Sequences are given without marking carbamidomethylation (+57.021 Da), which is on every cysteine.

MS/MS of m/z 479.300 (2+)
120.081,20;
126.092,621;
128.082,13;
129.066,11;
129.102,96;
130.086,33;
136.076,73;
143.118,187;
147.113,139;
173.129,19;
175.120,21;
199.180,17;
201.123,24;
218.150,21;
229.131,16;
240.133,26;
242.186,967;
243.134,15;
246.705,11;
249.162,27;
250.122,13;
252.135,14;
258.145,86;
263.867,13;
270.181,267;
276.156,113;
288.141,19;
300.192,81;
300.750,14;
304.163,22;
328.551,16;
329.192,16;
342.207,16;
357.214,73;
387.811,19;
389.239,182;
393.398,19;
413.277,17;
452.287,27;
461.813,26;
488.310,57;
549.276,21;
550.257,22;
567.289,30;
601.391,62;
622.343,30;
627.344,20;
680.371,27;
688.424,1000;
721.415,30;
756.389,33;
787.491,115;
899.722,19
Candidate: [+42.0106]-KVSLVLEK (90%) / K[+42.0106]VSLVLEK (5%)
Chemical formula: C44H80N10O13; Protein: Cingulin (CGN, Q9P2M7); Protein positions: 336-343; Protein's organism: Homo sapiens
Fragment ions (top candidate): 129.102 -> y1-H2O, 130.086 -> y1-NH3, 143.118 -> a1, 147.113 -> y1, 173.129 -> int. SL-CO, 201.123 -> int. SL, 242.186 -> a2, 243.134 -> int. LE, 258.145 -> y2-H2O, 270.181 -> b2, 276.156 -> y2, 300.192 -> int. VSL, 357.214 -> b3, 389.239 -> y3, 413.277 -> int. SLVL, 452.287 -> b4-H2O, 488.310 -> y4, 601.391 -> y5, 688.424 -> y6, 787.491 -> y7

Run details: Sample organism: Homo sapiens. Proteolytic enzyme: trypsin. Fragmentation method: HCD.